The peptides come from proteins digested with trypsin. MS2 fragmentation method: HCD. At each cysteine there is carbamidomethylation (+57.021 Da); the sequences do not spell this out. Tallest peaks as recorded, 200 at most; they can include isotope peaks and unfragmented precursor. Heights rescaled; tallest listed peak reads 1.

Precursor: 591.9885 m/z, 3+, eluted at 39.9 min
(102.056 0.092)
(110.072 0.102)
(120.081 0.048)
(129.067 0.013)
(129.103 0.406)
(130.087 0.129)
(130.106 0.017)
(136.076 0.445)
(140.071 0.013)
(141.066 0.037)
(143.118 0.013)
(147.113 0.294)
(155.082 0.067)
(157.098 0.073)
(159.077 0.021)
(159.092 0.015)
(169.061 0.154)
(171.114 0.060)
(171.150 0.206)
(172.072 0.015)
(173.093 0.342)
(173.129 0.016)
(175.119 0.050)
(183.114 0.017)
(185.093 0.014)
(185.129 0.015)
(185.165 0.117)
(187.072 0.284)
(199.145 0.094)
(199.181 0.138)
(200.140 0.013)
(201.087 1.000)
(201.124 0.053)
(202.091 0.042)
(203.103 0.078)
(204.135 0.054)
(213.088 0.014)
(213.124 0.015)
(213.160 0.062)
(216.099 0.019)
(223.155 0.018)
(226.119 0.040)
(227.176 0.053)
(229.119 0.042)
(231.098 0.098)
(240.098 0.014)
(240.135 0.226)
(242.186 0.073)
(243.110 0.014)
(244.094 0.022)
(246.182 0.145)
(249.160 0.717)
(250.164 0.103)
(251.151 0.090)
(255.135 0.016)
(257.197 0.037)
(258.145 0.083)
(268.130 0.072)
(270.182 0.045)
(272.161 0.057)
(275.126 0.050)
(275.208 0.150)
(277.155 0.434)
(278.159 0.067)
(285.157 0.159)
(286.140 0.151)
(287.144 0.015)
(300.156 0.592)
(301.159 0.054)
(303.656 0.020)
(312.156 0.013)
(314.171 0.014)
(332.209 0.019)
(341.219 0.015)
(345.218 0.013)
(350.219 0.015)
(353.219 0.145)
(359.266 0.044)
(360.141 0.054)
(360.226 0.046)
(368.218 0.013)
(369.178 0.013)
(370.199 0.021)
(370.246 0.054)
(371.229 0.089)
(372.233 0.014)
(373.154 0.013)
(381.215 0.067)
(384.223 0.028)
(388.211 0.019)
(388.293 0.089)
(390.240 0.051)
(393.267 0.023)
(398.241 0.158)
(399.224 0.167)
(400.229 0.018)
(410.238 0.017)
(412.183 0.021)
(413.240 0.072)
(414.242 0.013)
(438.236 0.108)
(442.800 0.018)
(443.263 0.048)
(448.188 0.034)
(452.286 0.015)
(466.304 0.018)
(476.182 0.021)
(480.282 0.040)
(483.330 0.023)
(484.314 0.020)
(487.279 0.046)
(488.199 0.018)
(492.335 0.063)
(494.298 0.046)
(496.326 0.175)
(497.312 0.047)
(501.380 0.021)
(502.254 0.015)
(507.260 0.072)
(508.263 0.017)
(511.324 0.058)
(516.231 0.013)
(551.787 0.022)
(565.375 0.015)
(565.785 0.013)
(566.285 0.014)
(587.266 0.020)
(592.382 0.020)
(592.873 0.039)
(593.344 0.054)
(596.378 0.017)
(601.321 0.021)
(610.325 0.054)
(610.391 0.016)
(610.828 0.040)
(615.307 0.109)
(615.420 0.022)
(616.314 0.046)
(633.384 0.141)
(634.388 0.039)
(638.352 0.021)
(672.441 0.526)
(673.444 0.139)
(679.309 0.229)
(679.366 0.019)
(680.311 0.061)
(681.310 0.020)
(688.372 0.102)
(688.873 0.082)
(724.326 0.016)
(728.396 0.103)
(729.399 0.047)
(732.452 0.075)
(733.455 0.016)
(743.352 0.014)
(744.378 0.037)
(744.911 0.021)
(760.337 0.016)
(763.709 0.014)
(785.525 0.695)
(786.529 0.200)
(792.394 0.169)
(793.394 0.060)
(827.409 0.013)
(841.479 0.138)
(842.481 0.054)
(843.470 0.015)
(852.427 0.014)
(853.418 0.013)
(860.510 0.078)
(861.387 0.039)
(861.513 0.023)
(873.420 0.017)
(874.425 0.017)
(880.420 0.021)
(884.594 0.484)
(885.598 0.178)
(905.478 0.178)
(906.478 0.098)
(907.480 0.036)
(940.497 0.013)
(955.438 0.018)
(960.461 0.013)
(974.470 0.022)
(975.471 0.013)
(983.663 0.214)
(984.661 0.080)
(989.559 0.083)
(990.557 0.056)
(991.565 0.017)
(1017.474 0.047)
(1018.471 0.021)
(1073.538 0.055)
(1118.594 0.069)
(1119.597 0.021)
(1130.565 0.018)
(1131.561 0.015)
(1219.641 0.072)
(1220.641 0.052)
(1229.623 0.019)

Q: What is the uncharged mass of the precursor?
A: A neutral mass of 1772.944 Da follows from (m/z − 1.00728) × 3.

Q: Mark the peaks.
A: 147.113 -> y1 +K; 246.182 -> y2 +V; 359.266 -> y3 +I; 496.326 -> y4 +H; 633.384 -> y5 +H; 732.452 -> y6 +V; 860.510 -> y7 +Q; 989.559 -> y8 +E; 1118.594 -> y9 +E; 1219.641 -> y10 +T; 610.325 -> y10(2+); 688.372 -> y12(2+) +GV; 744.911 -> y13(2+) +I; 187.072 -> b2 +EG; 286.140 -> b3 +V; 399.224 -> b4 +I; 129.103 -> y1-18; 130.087 -> y1-17; 601.321 -> y10-18(2+); 679.366 -> y12-18(2+); 169.061 -> b2-18; 268.130 -> b3-18; 381.215 -> b4-18; 438.236 -> b5-18; 638.352 -> b7-18; 102.056 -> a1; 159.077 -> a2; 258.145 -> a3; 371.229 -> a4; 270.182 -> internal GVI; 350.219 -> internal HIV; 360.141 -> internal TEE; 388.211 -> internal HHI; 487.279 -> internal VHHI; 488.199 -> internal TEEQ; 502.254 -> internal QVHH; 110.072 -> imm(H); 130.106 -> y1-18 iso1; 287.144 -> b3 iso1; 372.233 -> a4 iso1; 400.229 -> b4 iso1; 610.828 -> y10(2+) iso1; 634.388 -> y5 iso1; 688.873 -> y12(2+) iso1; 733.455 -> y6 iso1; 861.513 -> y7 iso1; 990.557 -> y8 iso1; 991.565 -> y8 iso2; 1119.597 -> y9 iso1; 1220.641 -> y10 iso1

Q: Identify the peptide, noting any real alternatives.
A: EGVIGVTEEQVHHIVK
Confidence: near certain, 99%
Likely co-fragmented peptide: YIIIGDM(ox)GVGK, charge 2, m/z 591.31; its peaks: 204.135 -> y2; 277.155 -> b2; 360.226 -> y4; 390.240 -> b3; 507.260 -> y5; 679.309 -> y7; 792.394 -> y8; 905.478 -> y9